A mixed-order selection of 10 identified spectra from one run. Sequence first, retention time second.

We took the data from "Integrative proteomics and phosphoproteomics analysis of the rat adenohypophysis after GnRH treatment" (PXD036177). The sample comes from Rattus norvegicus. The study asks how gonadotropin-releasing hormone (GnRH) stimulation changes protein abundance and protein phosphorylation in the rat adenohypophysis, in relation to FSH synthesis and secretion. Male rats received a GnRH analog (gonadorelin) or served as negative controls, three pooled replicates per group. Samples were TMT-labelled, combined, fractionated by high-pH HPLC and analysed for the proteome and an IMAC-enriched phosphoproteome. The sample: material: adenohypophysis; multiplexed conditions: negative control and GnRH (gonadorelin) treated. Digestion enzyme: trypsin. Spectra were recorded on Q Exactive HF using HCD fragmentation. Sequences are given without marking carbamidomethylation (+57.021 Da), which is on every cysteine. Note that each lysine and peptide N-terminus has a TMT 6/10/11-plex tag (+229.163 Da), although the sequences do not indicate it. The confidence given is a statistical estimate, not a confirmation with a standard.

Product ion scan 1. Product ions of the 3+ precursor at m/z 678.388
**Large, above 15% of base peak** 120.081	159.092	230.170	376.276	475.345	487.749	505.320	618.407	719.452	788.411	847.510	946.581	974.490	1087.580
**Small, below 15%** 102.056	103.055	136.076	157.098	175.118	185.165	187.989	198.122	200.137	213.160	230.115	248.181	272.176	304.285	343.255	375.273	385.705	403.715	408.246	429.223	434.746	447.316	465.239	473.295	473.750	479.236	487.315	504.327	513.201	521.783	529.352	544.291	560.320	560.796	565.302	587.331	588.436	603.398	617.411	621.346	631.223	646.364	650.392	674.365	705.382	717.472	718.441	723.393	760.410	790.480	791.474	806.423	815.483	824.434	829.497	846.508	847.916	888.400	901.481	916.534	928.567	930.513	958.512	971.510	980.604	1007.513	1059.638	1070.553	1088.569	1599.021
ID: GSVNSNWIVGATLEK (99%)
Marked peaks:
- y1+, 376.276
- y2+, 505.320
- y3+, 618.407
- y4+, 719.452
- y5+, 790.480
- y6+, 847.510
- y7+, 946.581
- b3+, 473.295
- b4+, 587.331
- b5+, 674.365
- b6+, 788.411
- b7+, 974.490
- b8+, 1087.580
- y2-H2O+, 487.315
- y6-H2O+, 829.497
- y7-H2O+, 928.567
- b8-NH3+, 1070.553
- internal VG, 157.098
- internal IV-CO, 185.165
- internal IV, 213.160
- internal GAT, 230.115
- imm. E, 102.056
- imm. W, 159.092
- cleaved tag, 230.170
RT: 47.2 min

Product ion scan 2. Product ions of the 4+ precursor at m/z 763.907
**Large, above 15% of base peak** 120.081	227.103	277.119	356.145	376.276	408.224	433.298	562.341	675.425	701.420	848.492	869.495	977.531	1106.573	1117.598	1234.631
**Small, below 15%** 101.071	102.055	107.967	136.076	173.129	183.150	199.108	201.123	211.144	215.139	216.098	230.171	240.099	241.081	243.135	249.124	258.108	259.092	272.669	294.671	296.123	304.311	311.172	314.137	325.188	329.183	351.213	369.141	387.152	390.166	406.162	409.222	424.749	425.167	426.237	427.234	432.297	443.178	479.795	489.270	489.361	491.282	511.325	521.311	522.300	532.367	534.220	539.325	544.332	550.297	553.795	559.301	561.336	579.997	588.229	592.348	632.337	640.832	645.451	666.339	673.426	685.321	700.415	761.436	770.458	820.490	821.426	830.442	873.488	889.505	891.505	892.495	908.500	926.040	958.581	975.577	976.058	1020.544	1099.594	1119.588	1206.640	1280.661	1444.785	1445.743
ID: GFGPIFEEQPINTIYPEESLEGK (99%)
Marked peaks:
- y1+, 376.276
- y2+, 433.298
- y3+, 562.341
- y4+, 675.425
- y6+, 891.505
- y7+, 1020.544
- y8+, 1117.598
- y8++, 559.301
- y9+, 1280.661
- y9++, 640.832
- b3+, 491.282
- b5+, 701.420
- b6+, 848.492
- b7+, 977.531
- b8+, 1106.573
- b9+, 1234.631
- y3-H2O+, 544.332
- y3-H2O++, 272.669
- y6-H2O+, 873.488
- y8-H2O+, 1099.594
- y8-H2O++, 550.297
- a5+, 673.426
- a6+, 820.490
- a9+, 1206.640
- internal SL-CO, 173.129
- internal PI-CO, 183.150
- internal PE-CO, 199.108
- internal SL, 201.123
- internal PI, 211.144
- internal TI, 215.139
- internal NT, 216.098
- internal PE, 227.103
- internal EQ-H2O, 240.099
- internal EE-H2O, 241.081
- internal LE, 243.135
- internal FE-CO, 249.124
- internal EQ, 258.108
- internal EE, 259.092
- internal FE, 277.119
- internal INT-H2O, 311.172
- internal PIN, 325.188
- internal INT, 329.183
- internal PEE, 356.145
- internal EEQ-H2O, 369.141
- internal EEQ, 387.152
- internal YPE, 390.166
- internal FEE, 406.162
- internal PINT, 426.237
- internal PEES, 443.178
- internal FEEQ, 534.220
- imm. Q, 101.071
- imm. E, 102.055
- imm. F, 120.081
- imm. Y, 136.076
- cleaved tag, 230.171
RT: 51.1 min

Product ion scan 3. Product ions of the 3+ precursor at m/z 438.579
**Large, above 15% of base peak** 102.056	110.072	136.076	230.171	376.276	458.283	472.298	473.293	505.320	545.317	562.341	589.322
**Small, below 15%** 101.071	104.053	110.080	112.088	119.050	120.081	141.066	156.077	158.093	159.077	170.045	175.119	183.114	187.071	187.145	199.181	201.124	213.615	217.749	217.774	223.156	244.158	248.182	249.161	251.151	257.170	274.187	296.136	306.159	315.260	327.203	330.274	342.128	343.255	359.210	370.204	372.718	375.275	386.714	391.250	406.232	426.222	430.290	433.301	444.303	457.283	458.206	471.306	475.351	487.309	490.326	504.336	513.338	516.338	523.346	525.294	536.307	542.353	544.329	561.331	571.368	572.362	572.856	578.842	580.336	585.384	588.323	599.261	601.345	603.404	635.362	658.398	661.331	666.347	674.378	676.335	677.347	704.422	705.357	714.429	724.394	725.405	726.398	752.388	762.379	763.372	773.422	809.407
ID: LDMYGEK (99%)
Marked peaks:
- y1+, 376.276
- y2+, 505.320
- y3+, 562.341
- y4+, 725.405
- b1+, 343.255
- b2+, 458.283
- b3+, 589.322
- b4+, 752.388
- b5+, 809.407
- y2-H2O+, 487.309
- y2-H2O++, 244.158
- y3-H2O+, 544.329
- y3-NH3+, 545.317
- a1+, 315.260
- a2+, 430.290
- a3+, 561.331
- a4+, 724.394
- internal GE-CO, 159.077
- internal GE, 187.071
- imm. E, 102.056
- imm. M, 104.053
- imm. Y, 136.076
- cleaved tag, 230.171
RT: 34.8 min

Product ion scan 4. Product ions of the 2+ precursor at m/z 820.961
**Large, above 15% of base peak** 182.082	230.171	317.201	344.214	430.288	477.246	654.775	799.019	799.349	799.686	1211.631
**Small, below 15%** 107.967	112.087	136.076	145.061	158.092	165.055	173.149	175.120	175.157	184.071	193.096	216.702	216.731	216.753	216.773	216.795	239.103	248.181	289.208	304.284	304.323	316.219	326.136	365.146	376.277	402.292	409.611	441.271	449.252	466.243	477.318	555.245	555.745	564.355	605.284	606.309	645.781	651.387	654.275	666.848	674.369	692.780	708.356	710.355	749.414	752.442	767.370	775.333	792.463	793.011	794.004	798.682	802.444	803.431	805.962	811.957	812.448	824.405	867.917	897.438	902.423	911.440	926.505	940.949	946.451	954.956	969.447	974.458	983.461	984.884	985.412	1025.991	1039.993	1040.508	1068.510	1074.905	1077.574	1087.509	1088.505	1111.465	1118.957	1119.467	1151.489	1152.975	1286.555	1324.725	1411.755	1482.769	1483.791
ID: SLPSTSSTSSTK (99%)
Marked peaks:
- y1+, 376.277
- y2+, 477.318
- y3+, 564.355
- y4+, 651.387
- y5+, 752.442
- y7+, 926.505
- y10+, 1211.631
- y10++, 606.309
- y11+, 1324.725
- b1+, 317.201
- b2+, 430.288
- b6+, 802.444
- b9+, 1077.574
- a1+, 289.208
- a2+, 402.292
- parent-H2O++, 811.957
- parent-NH3++, 812.448
- cleaved tag, 230.171
RT: 22.2 min

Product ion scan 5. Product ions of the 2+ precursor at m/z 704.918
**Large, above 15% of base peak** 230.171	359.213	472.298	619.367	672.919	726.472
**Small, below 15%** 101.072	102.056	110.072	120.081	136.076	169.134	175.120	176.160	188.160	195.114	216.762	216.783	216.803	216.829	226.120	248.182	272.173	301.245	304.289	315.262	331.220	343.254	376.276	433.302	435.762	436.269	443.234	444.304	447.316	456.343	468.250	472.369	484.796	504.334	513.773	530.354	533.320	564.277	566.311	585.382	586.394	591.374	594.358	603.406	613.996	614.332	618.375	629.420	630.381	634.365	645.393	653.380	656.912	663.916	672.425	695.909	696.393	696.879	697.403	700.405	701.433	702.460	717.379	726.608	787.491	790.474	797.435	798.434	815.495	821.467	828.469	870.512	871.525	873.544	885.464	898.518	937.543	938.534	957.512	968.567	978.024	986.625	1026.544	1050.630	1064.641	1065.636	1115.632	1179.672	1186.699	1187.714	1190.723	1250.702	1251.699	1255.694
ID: EIFPVM[+15.9949]AK (99%)
Marked peaks:
- y1+, 376.276
- y2+, 447.316
- y3+, 594.358
- y5+, 790.474
- y6+, 937.543
- y7+, 1050.630
- b1+, 359.213
- b2+, 472.298
- b3+, 619.367
- b5+, 815.495
- y3-CH4SO+, 530.354
- y4-CH4SO+, 629.420
- y5-CH4SO+, 726.472
- y6-CH4SO+, 873.544
- y7-CH4SO+, 986.625
- a1+, 331.220
- a2+, 444.304
- a3+, 591.374
- a5+, 787.491
- parent-CH4SO++, 672.919
- parent-H2O++, 695.909
- imm. E, 102.056
- imm. F, 120.081
- cleaved tag, 230.171
Likely interfering peptide: ILEDQESALPAAM[+15.9949]VQPR (3+, m/z 705.05): y1+ 175.120, y2+ 272.173, b2+ 456.343, b3+ 585.382, y6+ 717.379, b5+ 828.469, y8+ 885.464, b6+ 957.512
RT: 41.4 min

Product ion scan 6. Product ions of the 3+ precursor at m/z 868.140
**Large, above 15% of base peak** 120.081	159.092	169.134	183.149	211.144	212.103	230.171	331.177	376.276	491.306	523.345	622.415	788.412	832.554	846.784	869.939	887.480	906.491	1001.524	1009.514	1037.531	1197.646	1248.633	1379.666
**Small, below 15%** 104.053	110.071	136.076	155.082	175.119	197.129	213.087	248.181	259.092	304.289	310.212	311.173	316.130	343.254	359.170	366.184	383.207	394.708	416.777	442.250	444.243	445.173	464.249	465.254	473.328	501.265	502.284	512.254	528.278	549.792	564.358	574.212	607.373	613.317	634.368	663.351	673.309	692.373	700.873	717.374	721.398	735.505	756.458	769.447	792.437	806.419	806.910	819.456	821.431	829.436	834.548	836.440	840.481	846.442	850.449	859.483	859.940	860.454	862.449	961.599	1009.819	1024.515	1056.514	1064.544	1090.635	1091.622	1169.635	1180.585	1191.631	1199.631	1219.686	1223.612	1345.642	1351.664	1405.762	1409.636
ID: TSQGNAVNPVWEEEPIVFK (99%)
Marked peaks:
- y1+, 376.276
- y2+, 523.345
- y3+, 622.415
- y4+, 735.505
- y5+, 832.554
- y5++, 416.777
- y6+, 961.599
- y7+, 1090.635
- y8+, 1219.686
- y9+, 1405.762
- b5+, 717.374
- b6+, 788.412
- b7+, 887.480
- b8+, 1001.524
- b10+, 1197.646
- y11-H2O++, 792.437
- a7+, 859.483
- internal PIV, 310.212
- internal VNP, 311.173
- internal PVW, 383.207
- internal WEE, 445.173
- internal PVWE, 512.254
- internal WEEE, 574.212
- imm. F, 120.081
- imm. W, 159.092
- cleaved tag, 230.171
RT: 48.5 min

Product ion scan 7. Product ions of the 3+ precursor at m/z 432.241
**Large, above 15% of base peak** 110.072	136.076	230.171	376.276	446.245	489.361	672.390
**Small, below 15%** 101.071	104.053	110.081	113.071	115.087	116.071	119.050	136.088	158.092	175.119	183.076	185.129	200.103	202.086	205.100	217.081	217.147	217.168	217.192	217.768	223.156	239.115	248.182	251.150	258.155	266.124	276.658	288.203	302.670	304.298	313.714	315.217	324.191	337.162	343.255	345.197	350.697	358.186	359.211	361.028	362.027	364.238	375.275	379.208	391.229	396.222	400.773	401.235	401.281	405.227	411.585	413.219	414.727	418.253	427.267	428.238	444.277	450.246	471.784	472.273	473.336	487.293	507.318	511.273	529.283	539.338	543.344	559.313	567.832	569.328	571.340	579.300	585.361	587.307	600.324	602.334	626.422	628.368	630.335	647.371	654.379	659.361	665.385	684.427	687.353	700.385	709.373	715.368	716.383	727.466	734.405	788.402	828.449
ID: ESPSGTMK (98%)
Marked peaks:
- y1+, 376.276
- y2+, 507.318
- y4+, 665.385
- b1+, 359.211
- b2+, 446.245
- b4+, 630.335
- b5+, 687.353
- b6+, 788.402
- y4-H2O+, 647.371
- y4-H2O++, 324.191
- y5-H2O+, 734.405
- b2-H2O+, 428.238
- a2+, 418.253
- a4+, 602.334
- a5+, 659.361
- imm. M, 104.053
- cleaved tag, 230.171
RT: 17.9 min

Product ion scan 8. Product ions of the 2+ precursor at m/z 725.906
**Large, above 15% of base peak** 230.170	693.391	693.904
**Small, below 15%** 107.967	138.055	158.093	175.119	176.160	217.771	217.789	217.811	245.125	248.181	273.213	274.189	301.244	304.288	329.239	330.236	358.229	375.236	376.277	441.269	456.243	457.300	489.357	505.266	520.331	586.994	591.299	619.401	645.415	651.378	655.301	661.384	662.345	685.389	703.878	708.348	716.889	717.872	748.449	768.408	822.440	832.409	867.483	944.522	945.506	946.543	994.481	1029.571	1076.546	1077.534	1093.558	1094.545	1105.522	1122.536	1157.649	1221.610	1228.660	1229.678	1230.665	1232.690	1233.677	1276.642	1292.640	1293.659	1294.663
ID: QM[+15.9949]PTEVGSK (99%)
Marked peaks:
- y1+, 376.277
- y3+, 520.331
- y4+, 619.401
- y5+, 748.449
- y7+, 946.543
- b1+, 358.229
- b2+, 505.266
- b5+, 832.409
- y8-NH3+, 1076.546
- b2-CH4SO+, 441.269
- b5-CH4SO+, 768.408
- b6-CH4SO+, 867.483
- a1+, 330.236
- parent-CH4SO++, 693.904
- cleaved tag, 230.170
RT: 17.7 min

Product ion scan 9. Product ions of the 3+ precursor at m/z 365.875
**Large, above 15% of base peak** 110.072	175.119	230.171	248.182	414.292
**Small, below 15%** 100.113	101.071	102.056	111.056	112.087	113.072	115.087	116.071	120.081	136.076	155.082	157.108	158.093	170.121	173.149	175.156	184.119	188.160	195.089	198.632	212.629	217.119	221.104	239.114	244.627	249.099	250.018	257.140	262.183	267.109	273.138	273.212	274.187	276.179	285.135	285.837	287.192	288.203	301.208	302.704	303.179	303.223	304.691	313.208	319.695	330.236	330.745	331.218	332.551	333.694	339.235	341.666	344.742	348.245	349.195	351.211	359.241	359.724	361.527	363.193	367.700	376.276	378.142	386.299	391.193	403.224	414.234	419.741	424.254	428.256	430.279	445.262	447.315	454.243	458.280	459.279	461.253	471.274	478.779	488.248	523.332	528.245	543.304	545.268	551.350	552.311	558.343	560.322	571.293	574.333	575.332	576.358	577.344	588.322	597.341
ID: AIHGPSER (98%)
Marked peaks:
- y1+, 175.119
- y3+, 391.193
- y4+, 488.248
- y4++, 244.627
- y5+, 545.268
- y5++, 273.138
- y6++, 341.666
- b1+, 301.208
- b2+, 414.292
- b3+, 551.350
- b3++, 276.179
- b4++, 304.691
- b7++, 461.253
- y1-H2O+, 157.108
- y1-NH3+, 158.093
- y5-NH3+, 528.245
- a1+, 273.212
- a2+, 386.299
- internal GP, 155.082
- internal HG, 195.089
- imm. E, 102.056
- imm. H, 110.072
- imm. R-NH3, 112.087
- cleaved tag, 230.171
RT: 10.4 min

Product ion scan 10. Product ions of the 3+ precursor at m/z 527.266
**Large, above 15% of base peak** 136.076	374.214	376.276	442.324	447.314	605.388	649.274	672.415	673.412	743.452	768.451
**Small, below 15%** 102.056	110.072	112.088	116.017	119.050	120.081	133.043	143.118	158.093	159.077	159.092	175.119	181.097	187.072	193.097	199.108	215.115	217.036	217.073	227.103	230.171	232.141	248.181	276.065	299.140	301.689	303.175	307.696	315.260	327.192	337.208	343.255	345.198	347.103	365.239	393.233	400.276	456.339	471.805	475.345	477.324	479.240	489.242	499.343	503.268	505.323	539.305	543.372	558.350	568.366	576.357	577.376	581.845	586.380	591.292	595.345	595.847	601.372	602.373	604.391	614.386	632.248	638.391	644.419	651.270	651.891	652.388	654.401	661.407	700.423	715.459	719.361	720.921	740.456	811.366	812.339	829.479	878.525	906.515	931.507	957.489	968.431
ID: IVYYYCDAAGR (99%)
Marked peaks:
- y1+, 175.119
- y2+, 232.141
- y3+, 303.175
- y4+, 374.214
- y5+, 489.242
- y6+, 649.274
- y7+, 812.339
- b1+, 343.255
- b2+, 442.324
- b3+, 605.388
- b4+, 768.451
- b5+, 931.507
- y1-NH3+, 158.093
- y2-NH3+, 215.115
- y6-NH3+, 632.248
- a1+, 315.260
- a4+, 740.456
- internal DA-CO, 159.077
- internal DA, 187.072
- internal CD, 276.065
- internal CDA, 347.103
- imm. R-NH3, 112.088
- imm. C(cam), 133.043
- imm. Y, 136.076
- cleaved tag, 230.171
RT: 38.0 min